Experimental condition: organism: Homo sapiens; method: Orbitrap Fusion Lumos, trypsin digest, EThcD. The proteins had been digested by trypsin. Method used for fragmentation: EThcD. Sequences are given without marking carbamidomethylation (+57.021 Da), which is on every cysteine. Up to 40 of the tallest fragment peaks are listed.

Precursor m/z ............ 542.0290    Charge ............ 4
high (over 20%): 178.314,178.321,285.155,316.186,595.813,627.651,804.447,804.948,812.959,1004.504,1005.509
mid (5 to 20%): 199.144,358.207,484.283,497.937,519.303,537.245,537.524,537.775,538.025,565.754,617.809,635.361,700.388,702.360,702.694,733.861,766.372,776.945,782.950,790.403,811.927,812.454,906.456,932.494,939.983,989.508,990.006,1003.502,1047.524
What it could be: {"NGIPVHAPEDANHPLWIER": "99%"}
Modified residues: none
Calculated mass: 2164.0814 Da
Precursor error: +2.5 ppm
Matched intensity: 44%
Bonds covered: 9 of 18
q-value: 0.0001
Peaks accounted for: b3 = 285.16 | precursor-18(4+) = 537.52 | precursor-17(4+) = 537.78 | precursor-17(4+) 13C = 538.03 | z10(2+) = 617.81 | y16(3+) = 627.65 | c6 = 635.36 | z5 = 700.39 | c14(2+) = 733.86 | z13(2+) = 766.37 | c15(2+) = 790.40 | c9 = 932.49 | c17(2+) = 939.98 | z17(2+) = 989.51 | z17(2+) 13C = 990.01 | c18(2+) = 1004.50 | c10 = 1047.52